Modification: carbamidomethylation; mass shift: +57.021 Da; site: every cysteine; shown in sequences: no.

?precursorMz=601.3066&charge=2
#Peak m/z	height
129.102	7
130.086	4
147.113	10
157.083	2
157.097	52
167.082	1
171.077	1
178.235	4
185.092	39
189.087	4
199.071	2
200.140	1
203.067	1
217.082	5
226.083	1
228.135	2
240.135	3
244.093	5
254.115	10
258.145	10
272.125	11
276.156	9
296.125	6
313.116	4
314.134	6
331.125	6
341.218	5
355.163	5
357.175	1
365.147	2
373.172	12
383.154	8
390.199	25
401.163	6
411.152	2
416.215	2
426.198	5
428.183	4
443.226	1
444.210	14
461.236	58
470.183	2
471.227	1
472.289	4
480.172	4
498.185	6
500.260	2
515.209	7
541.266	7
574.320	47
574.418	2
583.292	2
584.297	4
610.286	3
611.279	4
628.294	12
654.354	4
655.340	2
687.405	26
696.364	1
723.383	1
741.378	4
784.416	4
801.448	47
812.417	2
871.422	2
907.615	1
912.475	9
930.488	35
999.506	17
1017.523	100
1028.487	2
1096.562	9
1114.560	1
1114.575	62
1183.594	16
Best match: SPSENLIANEK (99%)
Modified residues: none
Formula: C50H84N14O20
Monoisotopic mass: 1200.5986 Da
Error: +0.0 ppm
Explained intensity: 90%
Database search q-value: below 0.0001
From protein: Synapse-associated protein of 47 kDa isoform X1 (LOC113501673, A0A7E5WDZ5)
Protein positions: 345-355
Organism: Trichoplusia ni
Order not shown by the fragments: none
Assignments: [(147.11, "y1+"), (276.16, "y2+"), (390.20, "y3+"), (461.24, "y4+"), (574.32, "y5+"), (687.41, "y6+"), (801.45, "y7+"), (930.49, "y8+"), (1017.52, "y9+"), (1114.58, "y10+"), (185.09, "b2+"), (272.13, "b3+"), (401.16, "b4+"), (515.21, "b5+"), (628.29, "b6+"), (741.38, "b7+"), (812.42, "b8+"), (129.10, "y1-H2O+"), (130.09, "y1-NH3+"), (258.15, "y2-H2O+"), (373.17, "y3-NH3+"), (443.23, "y4-H2O+"), (444.21, "y4-NH3+"), (784.42, "y7-NH3+"), (912.48, "y8-H2O+"), (999.51, "y9-H2O+"), (500.26, "y9-H2O++"), (1096.56, "y10-H2O+"), (167.08, "b2-H2O+"), (254.12, "b3-H2O+"), (383.15, "b4-H2O+"), (498.19, "b5-NH3+"), (610.29, "b6-H2O+"), (157.10, "a2+"), (189.09, "int. SE-CO"), (199.07, "int. SE-H2O"), (200.14, "int. NL-CO"), (217.08, "int. SE"), (226.08, "int. EN-H2O"), (228.14, "int. NL"), (244.09, "int. EN"), (296.13, "int. PSE-H2O"), (313.12, "int. SEN-H2O"), (314.13, "int. PSE"), (331.13, "int. SEN"), (341.22, "int. NLI"), (357.18, "int. ENL"), (541.27, "int. PSENL")]

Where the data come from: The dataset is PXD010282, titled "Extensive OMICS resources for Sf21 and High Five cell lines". Species in the dataset: Spodoptera frugiperda and Trichoplusia ni. Experimental condition: strain: High Five; material: cells; extract: tryptic peptides, high pH reversed-phase prefractionated; method: MaxQuant Andromeda peak list, HCD FTMS. Proteins were proteolysed with trypsin. The peak lists were processed by MaxQuant, which moves fragments of known charge to their 1+ m/z.